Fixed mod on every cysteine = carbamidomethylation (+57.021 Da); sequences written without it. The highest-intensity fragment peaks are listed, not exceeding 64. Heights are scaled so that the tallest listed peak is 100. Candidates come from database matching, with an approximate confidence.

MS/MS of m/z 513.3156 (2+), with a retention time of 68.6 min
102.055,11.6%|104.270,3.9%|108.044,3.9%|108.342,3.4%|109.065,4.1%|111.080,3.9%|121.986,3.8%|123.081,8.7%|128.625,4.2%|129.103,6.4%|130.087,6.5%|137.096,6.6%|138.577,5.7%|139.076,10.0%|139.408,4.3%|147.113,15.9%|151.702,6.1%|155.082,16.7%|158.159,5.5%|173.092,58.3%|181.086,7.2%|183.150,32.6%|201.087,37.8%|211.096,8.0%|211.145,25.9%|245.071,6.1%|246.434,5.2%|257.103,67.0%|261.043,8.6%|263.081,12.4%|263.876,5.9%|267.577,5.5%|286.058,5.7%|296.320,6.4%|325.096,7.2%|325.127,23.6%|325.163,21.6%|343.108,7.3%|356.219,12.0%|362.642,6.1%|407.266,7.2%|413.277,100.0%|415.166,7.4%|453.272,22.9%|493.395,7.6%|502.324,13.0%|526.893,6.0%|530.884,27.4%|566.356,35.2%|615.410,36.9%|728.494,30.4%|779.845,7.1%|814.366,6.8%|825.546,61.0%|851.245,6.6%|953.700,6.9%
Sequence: AEPLLELIK
P(correct): 99%
Formula: C48H84N10O14
Theoretical neutral mass: 1024.6168 Da
Error: -0.2 ppm
Share of listed intensity explained: 57%
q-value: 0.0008
Species: Plasmodium berghei
Neutral mass: 1024.617 Da
Peaks accounted for: 147.113 y1, 502.324 y4, 615.410 y5, 728.494 y6, 825.546 y7, 413.277 y7(2+), 201.087 b2, 129.103 y1-H2O, 130.087 y1-NH3, 173.092 a2, 183.150 internal-PL-CO, 211.145 internal-PL, 356.219 internal-LLE, 453.272 internal-EPLL, 566.356 internal-PLLEL, 102.055 imm E

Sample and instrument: Material from Plasmodium berghei ANKA was analysed. Sample details: strain: ANKA. The protease used was trypsin. Recorded on Orbitrap Fusion Lumos.